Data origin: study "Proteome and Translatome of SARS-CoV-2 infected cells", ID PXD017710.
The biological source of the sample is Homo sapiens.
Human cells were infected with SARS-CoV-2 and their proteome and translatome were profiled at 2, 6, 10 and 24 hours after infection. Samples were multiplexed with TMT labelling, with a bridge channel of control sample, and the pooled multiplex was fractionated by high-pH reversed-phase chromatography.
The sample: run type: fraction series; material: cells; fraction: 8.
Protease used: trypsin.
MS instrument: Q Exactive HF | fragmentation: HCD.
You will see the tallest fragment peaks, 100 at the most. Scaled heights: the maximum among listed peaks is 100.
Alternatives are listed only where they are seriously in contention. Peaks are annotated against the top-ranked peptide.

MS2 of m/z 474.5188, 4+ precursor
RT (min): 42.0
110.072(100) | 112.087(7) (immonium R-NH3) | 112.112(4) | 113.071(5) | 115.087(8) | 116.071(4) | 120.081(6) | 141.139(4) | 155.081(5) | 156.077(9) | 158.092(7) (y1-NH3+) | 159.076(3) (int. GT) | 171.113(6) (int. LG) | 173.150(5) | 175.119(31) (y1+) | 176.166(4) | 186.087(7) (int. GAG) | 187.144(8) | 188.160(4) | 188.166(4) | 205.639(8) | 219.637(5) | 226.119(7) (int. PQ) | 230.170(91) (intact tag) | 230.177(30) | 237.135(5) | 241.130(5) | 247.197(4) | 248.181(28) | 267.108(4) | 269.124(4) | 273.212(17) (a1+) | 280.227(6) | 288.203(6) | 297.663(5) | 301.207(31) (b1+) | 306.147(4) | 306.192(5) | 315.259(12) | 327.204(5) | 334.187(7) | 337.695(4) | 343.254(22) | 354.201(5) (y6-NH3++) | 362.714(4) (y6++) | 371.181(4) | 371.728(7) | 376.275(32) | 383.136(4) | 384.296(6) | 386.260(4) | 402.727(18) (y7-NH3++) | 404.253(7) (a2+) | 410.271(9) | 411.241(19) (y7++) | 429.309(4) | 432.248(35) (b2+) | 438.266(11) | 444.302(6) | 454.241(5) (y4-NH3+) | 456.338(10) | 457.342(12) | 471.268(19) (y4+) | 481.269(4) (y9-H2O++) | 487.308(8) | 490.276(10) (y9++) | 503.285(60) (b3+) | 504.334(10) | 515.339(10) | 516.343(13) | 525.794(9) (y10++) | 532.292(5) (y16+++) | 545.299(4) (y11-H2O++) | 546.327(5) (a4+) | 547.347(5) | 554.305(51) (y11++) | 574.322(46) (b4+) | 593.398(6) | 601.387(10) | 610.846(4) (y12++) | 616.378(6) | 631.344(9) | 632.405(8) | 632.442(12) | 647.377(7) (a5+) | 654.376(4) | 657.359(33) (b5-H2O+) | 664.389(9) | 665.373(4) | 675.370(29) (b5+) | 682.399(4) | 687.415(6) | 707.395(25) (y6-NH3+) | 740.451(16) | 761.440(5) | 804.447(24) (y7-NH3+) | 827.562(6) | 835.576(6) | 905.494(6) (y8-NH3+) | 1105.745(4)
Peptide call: [+229.1629]-AMAATLGAGTPPRPQAR
Est. probability: 99%
PTMs: a TMT 6/10/11-plex tag on the N-terminus | Formula: C78[13C]4H140N25[15N]O23S | Mass error: +2.7 ppm | Cleavages seen: 12 of 16 | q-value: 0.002 | Protein's organism: Homo sapiens | Precursor neutral mass: 1894.046 Da